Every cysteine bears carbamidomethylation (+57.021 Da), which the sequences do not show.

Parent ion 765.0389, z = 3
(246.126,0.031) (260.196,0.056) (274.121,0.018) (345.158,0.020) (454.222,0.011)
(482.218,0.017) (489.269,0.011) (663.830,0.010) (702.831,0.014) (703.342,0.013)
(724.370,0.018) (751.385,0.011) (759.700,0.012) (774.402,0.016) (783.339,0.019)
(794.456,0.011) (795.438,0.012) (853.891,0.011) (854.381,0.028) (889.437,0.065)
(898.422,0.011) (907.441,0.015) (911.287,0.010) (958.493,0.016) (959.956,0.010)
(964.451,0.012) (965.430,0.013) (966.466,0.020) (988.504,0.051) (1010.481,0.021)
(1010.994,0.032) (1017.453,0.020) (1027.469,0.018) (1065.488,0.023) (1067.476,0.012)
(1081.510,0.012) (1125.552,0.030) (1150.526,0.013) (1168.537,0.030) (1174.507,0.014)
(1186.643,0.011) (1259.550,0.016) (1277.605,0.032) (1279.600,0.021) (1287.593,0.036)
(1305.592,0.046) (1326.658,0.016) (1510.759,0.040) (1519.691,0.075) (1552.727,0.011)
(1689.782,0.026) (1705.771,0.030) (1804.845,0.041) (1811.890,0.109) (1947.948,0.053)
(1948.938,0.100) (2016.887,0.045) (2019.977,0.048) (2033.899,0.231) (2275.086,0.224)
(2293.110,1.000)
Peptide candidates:
1. CLAHSVDALNSHVDWVNDIK: 0.99
PTMs: only the fixed ones
Error: -0.4 ppm
Intensity explained: 80%
Bond coverage: 15 of 19
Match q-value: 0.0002
Measured neutral mass: 2292.095 Da
Order taken from the database: C1-L2, S5-D7, I19-K20
Interpreted peaks:
a(2)+ 246.126
y(2)+ 260.196
b(2)+ 274.121
b(3)+ 345.158
a(4)+ 454.222
b(4)+ 482.218
y(4)+ 489.269
y(11)++ 663.830
b(13)++ 702.831
y(6)+ 774.402
b(7)+ 783.339
b(8)+ 854.381
y(7)+ 889.437
b(17)++ 959.956
y(17)-NH3++ 966.466
y(8)+ 988.504
y(18)++ 1010.481
b(18)++ 1017.453
b(19)-NH3++ 1065.488
b(10)+ 1081.510
y(9)+ 1125.552
b(11)-H2O+ 1150.526
b(11)+ 1168.537
a(12)+ 1277.605
b(12)-H2O+ 1287.593
b(12)+ 1305.592
y(11)+ 1326.658
y(13)+ 1510.759
b(14)+ 1519.691
b(15)+ 1705.771
b(16)+ 1804.845
y(16)+ 1811.890
y(17)+ 1948.938
b(18)-NH3+ 2016.887
y(18)+ 2019.977
b(18)+ 2033.899
p+ 2293.110

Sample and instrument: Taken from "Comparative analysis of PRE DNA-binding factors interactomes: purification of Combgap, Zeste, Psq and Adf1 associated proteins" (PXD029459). Source species: Drosophila melanogaster. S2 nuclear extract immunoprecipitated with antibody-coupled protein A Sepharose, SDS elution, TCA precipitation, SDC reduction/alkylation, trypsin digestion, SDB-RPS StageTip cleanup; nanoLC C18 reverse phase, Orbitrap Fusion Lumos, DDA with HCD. Experimental condition: strain: S2 cells; material: nuclear extract; extract: immunoprecipitation eluate. Protease used: trypsin. Data were collected on Orbitrap Fusion Lumos.